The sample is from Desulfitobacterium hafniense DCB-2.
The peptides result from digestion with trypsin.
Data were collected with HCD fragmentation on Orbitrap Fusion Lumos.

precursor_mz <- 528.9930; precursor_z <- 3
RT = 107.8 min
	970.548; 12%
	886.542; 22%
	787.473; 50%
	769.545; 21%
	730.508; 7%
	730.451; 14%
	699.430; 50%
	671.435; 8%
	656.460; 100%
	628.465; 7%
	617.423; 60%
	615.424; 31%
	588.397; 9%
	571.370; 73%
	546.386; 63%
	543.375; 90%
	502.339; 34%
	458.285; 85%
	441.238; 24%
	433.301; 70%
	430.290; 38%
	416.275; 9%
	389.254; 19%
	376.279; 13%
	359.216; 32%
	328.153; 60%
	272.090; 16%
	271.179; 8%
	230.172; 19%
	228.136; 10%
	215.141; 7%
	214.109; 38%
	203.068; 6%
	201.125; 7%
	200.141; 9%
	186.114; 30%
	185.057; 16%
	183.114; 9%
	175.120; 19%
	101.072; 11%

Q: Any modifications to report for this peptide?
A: Yes, the peptide has a TMT 6/10/11-plex tag on the N-terminus.

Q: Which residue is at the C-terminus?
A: Arginine [R].

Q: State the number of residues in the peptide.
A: It has 12 residues.

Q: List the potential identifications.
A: (tmt)-EVIQVGDIITLR, probability 99%

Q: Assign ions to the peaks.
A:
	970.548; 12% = b7
	886.542; 22% = y8
	787.473; 50% = y7
	769.545; 21% = none
	730.508; 7% = none
	730.451; 14% = y6
	699.430; 50% = b4
	671.435; 8% = a4
	656.460; 100% = none
	628.465; 7% = none
	617.423; 60% = none
	615.424; 31% = y5
	588.397; 9% = none
	571.370; 73% = b3
	546.386; 63% = none
	543.375; 90% = a3
	502.339; 34% = y4
	458.285; 85% = b2
	441.238; 24% = none
	433.301; 70% = none
	430.290; 38% = a2
	416.275; 9% = none
	389.254; 19% = y3
	376.279; 13% = none
	359.216; 32% = b1
	328.153; 60% = none
	272.090; 16% = none
	271.179; 8% = y2-NH3
	230.172; 19% = whole tag
	228.136; 10% = internal-QV
	215.141; 7% = internal-IT
	214.109; 38% = none
	203.068; 6% = none
	201.125; 7% = none
	200.141; 9% = internal-QV-CO
	186.114; 30% = none
	185.057; 16% = none
	183.114; 9% = none
	175.120; 19% = y1
	101.072; 11% = immonium Q